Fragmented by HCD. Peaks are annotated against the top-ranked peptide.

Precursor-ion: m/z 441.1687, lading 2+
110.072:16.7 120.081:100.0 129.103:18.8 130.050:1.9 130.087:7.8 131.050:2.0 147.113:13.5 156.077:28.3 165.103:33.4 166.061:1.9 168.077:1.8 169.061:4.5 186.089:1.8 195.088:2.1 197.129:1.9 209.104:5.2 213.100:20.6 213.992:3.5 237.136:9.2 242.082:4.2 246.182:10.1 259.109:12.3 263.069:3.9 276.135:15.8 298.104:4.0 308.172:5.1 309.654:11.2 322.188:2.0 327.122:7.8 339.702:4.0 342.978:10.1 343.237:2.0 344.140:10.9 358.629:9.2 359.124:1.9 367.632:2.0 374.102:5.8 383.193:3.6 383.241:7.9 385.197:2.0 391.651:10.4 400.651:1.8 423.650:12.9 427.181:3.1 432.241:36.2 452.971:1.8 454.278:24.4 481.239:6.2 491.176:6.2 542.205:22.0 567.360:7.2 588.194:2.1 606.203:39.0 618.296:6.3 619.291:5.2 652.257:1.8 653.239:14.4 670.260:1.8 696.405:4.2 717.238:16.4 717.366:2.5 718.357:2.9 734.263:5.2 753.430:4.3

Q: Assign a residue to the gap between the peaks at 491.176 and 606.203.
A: A difference of 115.027 is observed; it matches aspartate (D), residue mass 115.027.

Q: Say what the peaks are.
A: 110.07 = imm. H; 120.08 = imm. F; 156.08 = y1; 195.09 = y2-H2O; 213.10 = y2; 259.11 = b2-NH3; 263.07 = int DM[Oxidation]; 276.14 = b2; 344.14 = y3; 358.63 = y6-H2O++; 359.12 = y6-NH3++; 367.63 = y6++; 427.18 = y4-CH4SO; 491.18 = y4; 542.21 = y5-CH4SO; 588.19 = y5-H2O; 606.20 = y5; 670.26 = y6-CH4SO; 717.24 = y6-NH3; 734.26 = y6

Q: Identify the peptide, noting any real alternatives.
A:
#1 FQDM[Oxidation]MGH - 95%

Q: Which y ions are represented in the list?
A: y1, y2, y3, y4, y5 and y6.

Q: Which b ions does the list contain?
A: b2.